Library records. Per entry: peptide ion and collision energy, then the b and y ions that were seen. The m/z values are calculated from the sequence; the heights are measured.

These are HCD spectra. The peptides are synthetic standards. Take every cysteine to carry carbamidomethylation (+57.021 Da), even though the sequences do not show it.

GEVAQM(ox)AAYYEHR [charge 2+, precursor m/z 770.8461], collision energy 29
Mz 175.119 Int 3000 "y1", Mz 187.071 Int 4699 "b2", Mz 286.140 Int 6000 "b3", Mz 312.178 Int 4099 "y2",
Mz 357.177 Int 2700 "b4", Mz 441.220 Int 2900 "y3", Mz 485.235 Int 400 "b5", Mz 528.732 Int 800 "y8^2+",
Mz 592.761 Int 1400 "y9^2+", Mz 604.284 Int 5097 "y4", Mz 628.280 Int 3999 "y10^2+", Mz 632.271 Int 400 "b6",
Mz 677.814 Int 1700 "y11^2+", Mz 767.347 Int 6899 "y5", Mz 774.345 Int 500 "b8", Mz 838.384 Int 7201 "y6",
Mz 909.421 Int 9999 "y7", Mz 1056.457 Int 6098 "y8", Mz 1184.515 Int 3401 "y9", Mz 1255.552 Int 2500 "y10"

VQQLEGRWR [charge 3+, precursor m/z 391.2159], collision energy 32
Mz 175.119 Int 4343 "y1", Mz 228.134 Int 1316 "b2", Mz 287.664 Int 5395 "y4^2+", Mz 352.185 Int 3420 "y5^2+",
Mz 361.198 Int 1974 "y2", Mz 408.727 Int 4079 "y6^2+", Mz 472.757 Int 9999 "y7^2+", Mz 536.786 Int 8944 "y8^2+",
Mz 574.321 Int 921 "y4", Mz 703.363 Int 1184 "y5", Mz 816.448 Int 921 "y6"

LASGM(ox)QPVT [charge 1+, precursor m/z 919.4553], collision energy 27
Mz 219.134 Int 600 "y2", Mz 272.160 Int 100 "b3", Mz 316.187 Int 3000 "y3", Mz 329.182 Int 200 "b4",
Mz 444.245 Int 2500 "y4", Mz 476.217 Int 1700 "b5", Mz 591.281 Int 400 "y5", Mz 604.276 Int 9999 "b6",
Mz 648.302 Int 500 "y6", Mz 701.329 Int 1000 "b7", Mz 735.334 Int 2099 "y7", Mz 800.397 Int 4399 "b8",
Mz 806.371 Int 300 "y8"

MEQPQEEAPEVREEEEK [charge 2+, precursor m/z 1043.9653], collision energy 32
Mz 147.113 Int 500 "y1", Mz 261.090 Int 2199 "b2", Mz 276.155 Int 1000 "y2", Mz 389.149 Int 2800 "b3",
Mz 405.198 Int 500 "y3", Mz 486.202 Int 300 "b4", Mz 534.241 Int 500 "y4", Mz 572.778 Int 200 "y9^2+",
Mz 614.260 Int 200 "b5", Mz 663.283 Int 300 "y5", Mz 737.339 Int 200 "y12^2+", Mz 743.303 Int 600 "b6",
Mz 777.349 Int 300 "b13^2+", Mz 801.368 Int 500 "y13^2+", Mz 819.384 Int 1000 "y6", Mz 849.894 Int 9999 "y14^2+",
Mz 872.345 Int 400 "b7", Mz 906.391 Int 900 "b15^2+", Mz 913.924 Int 700 "y15^2+", Mz 918.453 Int 1600 "y7",
Mz 943.383 Int 600 "b8", Mz 978.445 Int 200 "y16^2+", Mz 1047.495 Int 300 "y8", Mz 1144.548 Int 5497 "y9",
Mz 1215.585 Int 3300 "y10", Mz 1344.628 Int 1899 "y11", Mz 1424.647 Int 300 "b12", Mz 1473.670 Int 1700 "y12",
Mz 1553.690 Int 300 "b13", Mz 1601.729 Int 400 "y13", Mz 1682.733 Int 300 "b14", Mz 1698.782 Int 3300 "y14",
Mz 1811.775 Int 300 "b15"

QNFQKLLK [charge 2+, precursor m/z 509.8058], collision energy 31
Mz 147.113 Int 9999 "y1", Mz 243.109 Int 1500 "b2", Mz 260.197 Int 5400 "y2", Mz 373.281 Int 2500 "y3",
Mz 380.211 Int 200 "b6^2+", Mz 388.755 Int 1899 "y6^2+", Mz 390.177 Int 1500 "b3", Mz 436.753 Int 600 "b7^2+",
Mz 445.777 Int 1100 "y7^2+", Mz 501.376 Int 2800 "y4", Mz 518.236 Int 400 "b4", Mz 629.434 Int 1999 "y5",
Mz 646.331 Int 300 "b5", Mz 759.415 Int 900 "b6", Mz 776.503 Int 4399 "y6", Mz 872.499 Int 1300 "b7",
Mz 890.546 Int 1700 "y7"

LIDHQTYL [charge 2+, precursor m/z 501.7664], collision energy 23
Mz 132.102 Int 6601 "y1", Mz 227.175 Int 1300 "b2", Mz 295.165 Int 3999 "y2", Mz 354.687 Int 1600 "b6^2+",
Mz 396.213 Int 200 "y3", Mz 436.219 Int 1800 "b7^2+", Mz 445.224 Int 100 "y7^2+", Mz 479.261 Int 600 "b4",
Mz 524.271 Int 200 "y4", Mz 607.320 Int 1200 "b5", Mz 661.330 Int 200 "y5", Mz 708.367 Int 9999 "b6",
Mz 776.357 Int 3899 "y6", Mz 871.431 Int 9501 "b7", Mz 889.441 Int 1300 "y7"

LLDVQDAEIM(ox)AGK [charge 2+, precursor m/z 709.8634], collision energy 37
Mz 147.113 Int 600 "y1", Mz 204.134 Int 1700 "y2", Mz 227.175 Int 5497 "b2", Mz 275.171 Int 2700 "y3",
Mz 342.202 Int 9999 "b3", Mz 422.207 Int 3899 "y4", Mz 441.271 Int 300 "b4", Mz 535.291 Int 1899 "y5",
Mz 664.333 Int 700 "y6", Mz 735.371 Int 1000 "y7", Mz 850.398 Int 1300 "y8", Mz 978.456 Int 600 "y9",
Mz 1077.525 Int 300 "y10", Mz 1192.551 Int 400 "y11"

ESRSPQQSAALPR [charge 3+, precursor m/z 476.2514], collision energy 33
Mz 175.119 Int 1000 "y1", Mz 193.132 Int 100 "y3^2+", Mz 217.082 Int 100 "b2", Mz 264.169 Int 200 "y5^2+",
Mz 272.172 Int 3798 "y2", Mz 279.138 Int 800 "b5^2+", Mz 343.167 Int 600 "b6^2+", Mz 373.183 Int 500 "b3",
Mz 385.256 Int 2800 "y3", Mz 407.196 Int 600 "b7^2+", Mz 450.712 Int 400 "b8^2+", Mz 456.293 Int 9999 "y4",
Mz 460.215 Int 1000 "b4", Mz 527.330 Int 7499 "y5", Mz 605.836 Int 500 "y11^2+", Mz 614.362 Int 9999 "y6",
Mz 649.352 Int 700 "y12^2+", Mz 685.326 Int 3999 "b6", Mz 742.421 Int 3401 "y7", Mz 813.385 Int 600 "b7",
Mz 870.479 Int 200 "y8", Mz 900.417 Int 100 "b8"

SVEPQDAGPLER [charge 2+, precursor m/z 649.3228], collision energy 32
Mz 175.119 Int 700 "y1", Mz 187.108 Int 3899 "b2", Mz 304.162 Int 400 "y2", Mz 316.150 Int 700 "b3",
Mz 443.225 Int 400 "y8^2+", Mz 491.751 Int 9999 "y9^2+", Mz 514.298 Int 1100 "y4", Mz 571.320 Int 3401 "y5",
Mz 642.357 Int 2600 "y6", Mz 757.384 Int 3300 "y7", Mz 885.442 Int 1100 "y8", Mz 982.495 Int 5400 "y9",
Mz 1111.538 Int 700 "y10"

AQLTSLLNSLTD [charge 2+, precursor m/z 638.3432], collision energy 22
Mz 134.045 Int 1354 "y1", Mz 200.103 Int 3750 "b2", Mz 235.092 Int 9999 "y2", Mz 313.187 Int 2187 "b3",
Mz 414.235 Int 1771 "b4", Mz 549.251 Int 3437 "y5", Mz 614.351 Int 1562 "b6", Mz 662.336 Int 2812 "y6",
Mz 727.435 Int 2291 "b7", Mz 775.420 Int 1042 "y7", Mz 841.478 Int 1250 "b8", Mz 928.510 Int 2084 "b9",
Mz 1041.594 Int 2605 "b10", Mz 1076.583 Int 1042 "y10"

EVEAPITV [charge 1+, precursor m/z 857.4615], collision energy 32
Mz 219.134 Int 4399 "y2", Mz 229.118 Int 1800 "b2", Mz 332.218 Int 400 "y3", Mz 358.161 Int 3601 "b3",
Mz 429.198 Int 1200 "b4", Mz 429.271 Int 9999 "y4", Mz 500.308 Int 1400 "y5", Mz 526.251 Int 1400 "b5",
Mz 639.335 Int 500 "b6", Mz 740.383 Int 300 "b7"

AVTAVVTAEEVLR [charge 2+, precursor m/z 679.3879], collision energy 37
Mz 171.113 Int 3000 "b2", Mz 175.119 Int 3401 "y1", Mz 272.160 Int 3701 "b3", Mz 288.203 Int 500 "y2",
Mz 343.198 Int 2900 "b4", Mz 387.271 Int 700 "y3", Mz 442.266 Int 900 "b5", Mz 516.314 Int 1300 "y4",
Mz 645.357 Int 1400 "y5", Mz 716.394 Int 2500 "y6", Mz 817.441 Int 7299 "y7", Mz 916.510 Int 9999 "y8",
Mz 1015.578 Int 3999 "y9", Mz 1086.615 Int 1899 "y10", Mz 1187.663 Int 2099 "y11"